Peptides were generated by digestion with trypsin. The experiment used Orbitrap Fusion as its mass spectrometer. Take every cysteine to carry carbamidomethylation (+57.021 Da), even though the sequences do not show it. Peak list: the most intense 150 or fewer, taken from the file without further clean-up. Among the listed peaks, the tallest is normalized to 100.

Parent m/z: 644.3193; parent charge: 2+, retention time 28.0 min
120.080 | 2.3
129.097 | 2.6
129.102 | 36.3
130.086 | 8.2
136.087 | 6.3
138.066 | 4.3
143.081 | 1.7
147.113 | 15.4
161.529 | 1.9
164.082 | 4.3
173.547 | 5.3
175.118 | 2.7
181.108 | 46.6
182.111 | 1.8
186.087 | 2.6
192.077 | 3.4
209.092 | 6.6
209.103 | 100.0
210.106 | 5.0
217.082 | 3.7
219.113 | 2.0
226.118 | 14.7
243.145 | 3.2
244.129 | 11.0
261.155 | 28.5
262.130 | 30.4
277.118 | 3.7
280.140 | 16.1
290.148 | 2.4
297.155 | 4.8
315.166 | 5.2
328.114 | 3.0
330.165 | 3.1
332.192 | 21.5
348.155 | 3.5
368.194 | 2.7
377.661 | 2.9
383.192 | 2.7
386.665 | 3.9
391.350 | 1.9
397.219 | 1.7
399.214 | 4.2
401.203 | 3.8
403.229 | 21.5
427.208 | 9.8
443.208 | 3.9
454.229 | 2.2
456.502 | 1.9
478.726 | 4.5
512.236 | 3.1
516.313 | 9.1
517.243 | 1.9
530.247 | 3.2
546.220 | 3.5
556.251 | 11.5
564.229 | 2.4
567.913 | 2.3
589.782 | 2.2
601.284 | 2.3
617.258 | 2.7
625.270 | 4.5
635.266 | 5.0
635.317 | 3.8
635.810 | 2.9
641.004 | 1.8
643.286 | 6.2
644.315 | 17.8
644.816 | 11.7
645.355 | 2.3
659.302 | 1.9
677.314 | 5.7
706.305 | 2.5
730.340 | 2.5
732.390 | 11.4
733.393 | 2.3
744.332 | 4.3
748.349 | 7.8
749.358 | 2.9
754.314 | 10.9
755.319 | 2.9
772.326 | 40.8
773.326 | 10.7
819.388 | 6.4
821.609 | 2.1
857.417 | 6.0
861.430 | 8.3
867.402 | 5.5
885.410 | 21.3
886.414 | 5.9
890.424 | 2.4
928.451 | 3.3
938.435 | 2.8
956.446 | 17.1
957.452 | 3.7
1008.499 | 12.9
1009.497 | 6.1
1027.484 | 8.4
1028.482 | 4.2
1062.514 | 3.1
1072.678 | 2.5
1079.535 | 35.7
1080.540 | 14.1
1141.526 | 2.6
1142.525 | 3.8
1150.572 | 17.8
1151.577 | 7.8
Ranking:
* HAAFESELAANK (99%)
Calculated mass: 1286.6255 Da; Mass error: -1.1 ppm; Explained intensity: 83%; Bonds covered: 10 of 11; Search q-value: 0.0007; Observed mass: 1286.624 Da
Fragment annotation: immonium F 120.080; y1-H2O 129.102; y1-NH3 130.086; internal-AA 143.081; y1 147.113; a2 181.108; a2 M+1 182.111; internal-AN 186.087; b2 209.103; b2 M+1 210.106; internal-ES 217.082; internal-AF 219.113; y2-H2O 243.145; y2-NH3 244.129; y2 261.155; b3-H2O 262.130; internal-FE 277.118; b3 280.140; internal-AAF 290.148; y3-NH3 315.166; internal-SEL 330.165; y3 332.192; internal-AFE 348.155; b7-H2O(2+) 377.661; b7(2+) 386.665; a4 399.214; internal-SELA 401.203; y4 403.229; b4 427.208; b8(2+) 443.208; b9(2+) 478.726; y5 516.313; b5 556.251; b6-H2O 625.270; prec-H2O(2+) 635.317; prec-NH3(2+) 635.810; prec(2+) 644.315; prec(2+) M+1 644.816; y7 732.390; y7 M+1 733.393; a7 744.332; b7-H2O 754.314; b7-H2O M+1 755.319; b7 772.326; b7 M+1 773.326; a8 857.417; y8 861.430; b8-H2O 867.402; b8 885.410; b8 M+1 886.414; a9 928.451; b9-H2O 938.435; b9 956.446; b9 M+1 957.452; y9 1008.499; y9 M+1 1009.497; b10 1027.484; b10 M+1 1028.482; y10-NH3 1062.514; y10 1079.535; y10 M+1 1080.540; b11 1141.526; y11 1150.572; y11 M+1 1151.577